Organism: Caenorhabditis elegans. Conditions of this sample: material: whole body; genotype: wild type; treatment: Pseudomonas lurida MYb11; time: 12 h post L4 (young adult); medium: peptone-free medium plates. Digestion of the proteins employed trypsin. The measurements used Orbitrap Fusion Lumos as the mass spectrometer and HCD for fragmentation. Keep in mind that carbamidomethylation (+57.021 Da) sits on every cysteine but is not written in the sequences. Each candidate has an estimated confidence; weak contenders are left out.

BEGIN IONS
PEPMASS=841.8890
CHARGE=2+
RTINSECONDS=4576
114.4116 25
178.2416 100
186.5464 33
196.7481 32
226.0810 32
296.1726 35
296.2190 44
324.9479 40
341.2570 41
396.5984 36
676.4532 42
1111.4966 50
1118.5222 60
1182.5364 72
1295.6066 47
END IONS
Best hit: TGTQLAQM[Oxidation]ENSMDIK
Chance of being right: 40%
Also possible: TGTQLAQMENSM[Oxidation]DIK (20%)
The site of the modification is ambiguous.
Assignments, taking the likeliest candidate: 1182.54 (y10) | 1118.52 (y10-CH4SO) | 1111.50 (y9) | 1295.61 (y11)